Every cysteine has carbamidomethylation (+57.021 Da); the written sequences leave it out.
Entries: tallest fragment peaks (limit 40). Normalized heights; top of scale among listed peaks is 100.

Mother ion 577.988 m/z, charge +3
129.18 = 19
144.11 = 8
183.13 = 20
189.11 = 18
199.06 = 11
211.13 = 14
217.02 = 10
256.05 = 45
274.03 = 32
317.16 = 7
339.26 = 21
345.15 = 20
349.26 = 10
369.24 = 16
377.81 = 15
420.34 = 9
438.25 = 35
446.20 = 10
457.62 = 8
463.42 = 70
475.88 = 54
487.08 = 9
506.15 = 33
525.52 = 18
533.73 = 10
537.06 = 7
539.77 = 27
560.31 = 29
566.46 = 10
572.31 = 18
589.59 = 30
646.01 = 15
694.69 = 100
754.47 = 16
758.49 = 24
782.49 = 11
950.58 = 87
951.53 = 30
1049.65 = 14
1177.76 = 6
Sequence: DTGAPIKVPVGHNTLGR (prob. 99%)
Bonds covered: 11 of 16; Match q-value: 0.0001; Organism: Methylorubrum extorquens; Observed mass: 1730.942 Da; Order taken from the database: A4-P5, P9-V10, T14-R17
Matched peaks:
189.11  a(2)
199.06  b(2)-H2O
217.02  b(2)
256.05  b(3)-H2O
274.03  b(3)
317.16  a(4)
345.15  y(3) or b(4)
349.26  y(6)++
377.81  y(7)++
446.20  y(4)
463.42  y(13)+++ or b(14)+++
475.88  y(9)++
487.08  y(14)+++
506.15  y(15)+++
525.52  y(10)++
537.06  b(6)-H2O
539.77  y(16)+++
560.31  y(5)
572.31  parent-H2O+++
589.59  y(11)++
646.01  y(12)++
694.69  y(13)++ or b(14)++
754.47  y(7)
758.49  y(15)++
782.49  b(8)
950.58  y(9)
951.53  y(9) isotope
1049.65  y(10)
1177.76  y(11)

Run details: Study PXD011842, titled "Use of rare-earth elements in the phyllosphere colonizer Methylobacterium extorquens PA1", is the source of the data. The biological source of the sample is Methylorubrum extorquens PA1. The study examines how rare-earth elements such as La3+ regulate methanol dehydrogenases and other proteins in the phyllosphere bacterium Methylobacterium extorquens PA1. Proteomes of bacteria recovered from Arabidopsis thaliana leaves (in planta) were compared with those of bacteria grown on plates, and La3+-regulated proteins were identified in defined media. Conditions of this sample: strain: PA1; material: bacterial cells; setting: in planta (Arabidopsis thaliana phyllosphere). Proteolysis: trypsin. How were the spectra acquired? On Orbitrap Fusion, using HCD. Fragment m/z values are accurate only to about 0.5.